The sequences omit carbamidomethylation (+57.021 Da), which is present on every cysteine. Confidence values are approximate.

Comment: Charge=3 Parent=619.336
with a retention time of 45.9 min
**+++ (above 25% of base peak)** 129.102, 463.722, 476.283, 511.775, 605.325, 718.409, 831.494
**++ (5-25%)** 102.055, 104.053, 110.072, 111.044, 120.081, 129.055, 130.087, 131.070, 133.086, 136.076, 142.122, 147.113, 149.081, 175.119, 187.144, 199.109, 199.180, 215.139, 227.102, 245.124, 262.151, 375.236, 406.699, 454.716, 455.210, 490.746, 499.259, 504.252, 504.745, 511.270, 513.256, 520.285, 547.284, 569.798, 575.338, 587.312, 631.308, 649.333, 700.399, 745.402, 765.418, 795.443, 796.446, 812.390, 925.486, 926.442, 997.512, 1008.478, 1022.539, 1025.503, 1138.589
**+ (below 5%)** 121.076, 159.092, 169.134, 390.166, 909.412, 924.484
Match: [+26.0157]-EKVHEYNVLLETLSR (75%)
Neutral mass: 1854.986 Da
Peak labels: 175.119 y1; 262.151 y2; 375.236 y3; 476.283 y4; 605.325 y5; 718.409 y6; 831.494 y7; 520.285 b4; 649.333 b5; 812.390 b6; 406.699 b6²⁺; 926.442 b7; 463.722 b7²⁺; 1025.503 b8; 513.256 b8²⁺; 1138.589 b9; 569.798 b9²⁺; 245.124 y2-NH3; 587.312 y5-H2O; 700.399 y6-H2O; 909.412 b7-NH3; 454.716 b7-H2O²⁺; 455.210 b7-NH3²⁺; 1008.478 b8-NH3; 504.252 b8-H2O²⁺; 504.745 b8-NH3²⁺; 997.512 a8; 187.144 TL-CO internal; 215.139 TL internal; 102.055 imm(E); 110.072 imm(H); 136.076 imm(Y)

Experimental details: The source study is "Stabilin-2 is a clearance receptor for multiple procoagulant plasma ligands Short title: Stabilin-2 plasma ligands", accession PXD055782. The origin of the sample is Homo sapiens. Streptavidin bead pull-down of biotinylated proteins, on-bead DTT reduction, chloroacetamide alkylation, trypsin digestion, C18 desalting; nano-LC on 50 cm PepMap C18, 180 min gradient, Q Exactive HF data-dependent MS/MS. Cleaved with trypsin. Fragmentation used: HCD.